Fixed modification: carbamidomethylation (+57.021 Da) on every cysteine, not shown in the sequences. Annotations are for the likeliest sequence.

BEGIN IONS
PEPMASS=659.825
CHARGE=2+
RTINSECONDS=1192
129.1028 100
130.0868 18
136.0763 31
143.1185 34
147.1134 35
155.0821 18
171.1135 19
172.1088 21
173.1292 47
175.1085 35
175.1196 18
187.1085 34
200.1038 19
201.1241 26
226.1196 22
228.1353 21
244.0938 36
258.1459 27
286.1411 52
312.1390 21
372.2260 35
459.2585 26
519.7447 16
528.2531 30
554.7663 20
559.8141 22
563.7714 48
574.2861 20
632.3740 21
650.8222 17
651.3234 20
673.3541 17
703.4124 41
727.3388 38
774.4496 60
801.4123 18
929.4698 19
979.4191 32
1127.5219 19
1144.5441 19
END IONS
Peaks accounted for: no assignments
Putative peptide: unassigned
Precursor neutral mass: 1317.635 Da

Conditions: Recorded for this sample: organism: mouse cecal microbiota; treatment: 100% U-13C glucose labelling; medium: deoxygenated M9 medium with 0.3 g/L sodium thioglycolate; setting: anaerobic incubation. The protease here was trypsin. Fragmentation by HCD; spectra measured on Orbitrap Fusion Lumos.